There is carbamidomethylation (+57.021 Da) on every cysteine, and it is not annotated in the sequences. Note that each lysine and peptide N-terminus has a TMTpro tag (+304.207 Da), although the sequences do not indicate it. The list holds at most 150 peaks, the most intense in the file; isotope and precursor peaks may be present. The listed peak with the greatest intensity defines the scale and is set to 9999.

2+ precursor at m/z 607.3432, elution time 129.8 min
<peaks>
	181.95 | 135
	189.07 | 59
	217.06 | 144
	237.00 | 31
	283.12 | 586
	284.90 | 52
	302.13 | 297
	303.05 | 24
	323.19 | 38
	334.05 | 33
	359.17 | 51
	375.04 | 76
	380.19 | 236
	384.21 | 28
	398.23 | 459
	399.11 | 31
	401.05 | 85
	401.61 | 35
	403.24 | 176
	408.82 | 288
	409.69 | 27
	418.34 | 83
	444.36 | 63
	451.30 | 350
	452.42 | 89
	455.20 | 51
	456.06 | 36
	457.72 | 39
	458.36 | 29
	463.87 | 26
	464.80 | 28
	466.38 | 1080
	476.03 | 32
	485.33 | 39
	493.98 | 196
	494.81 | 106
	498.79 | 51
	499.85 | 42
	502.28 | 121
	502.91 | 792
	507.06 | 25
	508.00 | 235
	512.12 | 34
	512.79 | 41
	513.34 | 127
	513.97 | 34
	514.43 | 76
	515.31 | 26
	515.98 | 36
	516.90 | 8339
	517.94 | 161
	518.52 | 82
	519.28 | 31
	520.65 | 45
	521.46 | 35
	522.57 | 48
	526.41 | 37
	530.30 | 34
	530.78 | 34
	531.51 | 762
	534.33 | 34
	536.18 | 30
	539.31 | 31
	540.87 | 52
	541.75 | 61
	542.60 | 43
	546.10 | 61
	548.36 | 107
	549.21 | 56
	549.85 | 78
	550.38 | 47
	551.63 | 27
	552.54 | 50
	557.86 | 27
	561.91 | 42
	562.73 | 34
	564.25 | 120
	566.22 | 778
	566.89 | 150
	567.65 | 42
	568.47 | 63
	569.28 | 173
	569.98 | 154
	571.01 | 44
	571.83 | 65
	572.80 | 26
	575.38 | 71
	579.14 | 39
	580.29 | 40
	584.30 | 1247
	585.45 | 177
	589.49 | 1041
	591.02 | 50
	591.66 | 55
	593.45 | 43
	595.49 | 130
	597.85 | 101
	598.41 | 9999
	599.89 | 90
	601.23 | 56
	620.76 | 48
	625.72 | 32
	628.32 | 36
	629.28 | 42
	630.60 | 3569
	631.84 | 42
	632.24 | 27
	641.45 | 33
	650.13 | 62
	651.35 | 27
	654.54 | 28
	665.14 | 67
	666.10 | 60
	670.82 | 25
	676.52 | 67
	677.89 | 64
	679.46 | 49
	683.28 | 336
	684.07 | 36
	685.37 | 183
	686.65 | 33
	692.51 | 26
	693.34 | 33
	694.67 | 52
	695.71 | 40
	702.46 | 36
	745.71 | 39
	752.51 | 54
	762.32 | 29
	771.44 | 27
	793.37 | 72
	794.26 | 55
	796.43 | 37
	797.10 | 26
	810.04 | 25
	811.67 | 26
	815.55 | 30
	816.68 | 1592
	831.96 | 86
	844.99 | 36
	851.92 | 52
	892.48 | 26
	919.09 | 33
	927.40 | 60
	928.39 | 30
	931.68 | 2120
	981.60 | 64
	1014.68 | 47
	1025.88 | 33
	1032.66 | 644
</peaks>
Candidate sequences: {"LIVWDTY": "high, 99%"}
PTMs: only the fixed ones
Formula: C53[13C]7H89N9[15N]2O15
Calculated mass: 1212.6715 Da
Precursor mass error: +0.3 ppm
Bond coverage: 5 of 6
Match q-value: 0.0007
Specificity: one end was not made by the enzyme
Residues the ladder does not order: L1-I2
What each peak is:
598.41,precursor-H2O++
630.60,b3
931.68,b5
816.68,b4
584.30,y4
566.22,y4-H2O
531.51,b2
1032.66,b6
283.12,y2
398.23,y3
683.28,y5
380.19,y3-H2O
585.45,y4 isotope
399.11,y3 isotope

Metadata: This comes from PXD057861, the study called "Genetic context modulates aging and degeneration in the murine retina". Species: Mus musculus. Sample details: material: retina; mixed conditions: nine mouse strains at 4, 12 and 18 months, both sexes, plus pooled carrier channel. The enzyme used for digestion was trypsin. Fragment spectra were generated by CID and measured on Orbitrap Eclipse. Fragment masses are of low resolution, good to about 0.5 m/z.